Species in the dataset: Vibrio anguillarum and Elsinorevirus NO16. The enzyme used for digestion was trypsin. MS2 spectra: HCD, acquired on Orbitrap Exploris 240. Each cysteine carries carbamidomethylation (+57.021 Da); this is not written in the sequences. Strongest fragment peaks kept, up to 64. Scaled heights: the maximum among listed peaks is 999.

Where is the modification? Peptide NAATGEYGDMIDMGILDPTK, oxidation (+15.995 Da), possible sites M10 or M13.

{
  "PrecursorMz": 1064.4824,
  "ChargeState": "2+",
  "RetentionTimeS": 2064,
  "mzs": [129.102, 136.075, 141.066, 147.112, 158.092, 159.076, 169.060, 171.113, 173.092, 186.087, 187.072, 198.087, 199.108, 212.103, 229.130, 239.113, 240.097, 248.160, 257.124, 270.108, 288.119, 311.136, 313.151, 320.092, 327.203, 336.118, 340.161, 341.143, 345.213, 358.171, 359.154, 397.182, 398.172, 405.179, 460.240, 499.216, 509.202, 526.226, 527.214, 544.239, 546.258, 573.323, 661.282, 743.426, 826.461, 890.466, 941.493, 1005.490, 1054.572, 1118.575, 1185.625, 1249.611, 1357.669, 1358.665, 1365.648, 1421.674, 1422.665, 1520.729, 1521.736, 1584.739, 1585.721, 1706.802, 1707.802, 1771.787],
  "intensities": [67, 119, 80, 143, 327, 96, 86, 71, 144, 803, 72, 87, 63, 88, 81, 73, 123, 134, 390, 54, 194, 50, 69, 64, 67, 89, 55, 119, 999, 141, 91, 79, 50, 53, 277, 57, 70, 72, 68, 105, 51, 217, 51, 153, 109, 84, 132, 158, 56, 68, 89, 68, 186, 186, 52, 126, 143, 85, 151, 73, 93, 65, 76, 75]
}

The modification must be on M13, not on M10, to fit y8+ at 890.466, y9+ at 1005.490 and y10+ at 1118.575. The modification is assigned to M13: NAATGEYGDMIDM(ox)GILDPTK.

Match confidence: 99%
Fragment annotation: 129.102 [y1-H2O+] | 136.075 [imm. Y] | 141.066 [int(TG-H2O)] | 147.112 [y1+] | 158.092 [a2+] | 159.076 [int(TG)] | 169.060 [b2-NH3+] | 171.113 [int(GI)] | 173.092 [int(AT)] | 186.087 [b2+] | 187.072 [int(GE)] | 199.108 [int(PT)] | 229.130 [a3+] | 239.113 [b3-H2O+] | 240.097 [b3-NH3+] | 248.160 [y2+] | 257.124 [b3+] | 270.108 [int(TGE-H2O)] | 288.119 [int(TGE)] | 320.092 [int(DM(ox)G)] | 327.203 [y3-H2O+] | 336.118 [int(YGD)] | 340.161 [b4-H2O+] | 341.143 [b4-NH3+] | 345.213 [y3+] | 358.171 [b4+] | 359.154 [int(ATGE)] | 397.182 [b5-H2O+] | 460.240 [y4+] | 526.226 [b6-H2O+] | 527.214 [b6-NH3+] | 544.239 [b6+] | 573.323 [y5+] | 743.426 [y7+] | 826.461 [y8-CH4SO+] | 890.466 [y8+] | 941.493 [y9-CH4SO+] | 1005.490 [y9+] | 1054.572 [y10-CH4SO+] | 1118.575 [y10+] | 1185.625 [y11-CH4SO+] | 1249.611 [y11+] | 1357.669 [y13-CH4SO+] | 1358.665 [y13-CH4SO+ iso1] | 1421.674 [y13+] | 1520.729 [y14-CH4SO+] | 1521.736 [y14-CH4SO+ iso1] | 1584.739 [y14+] | 1706.802 [y16-CH4SO+] | 1707.802 [y16-CH4SO+ iso1]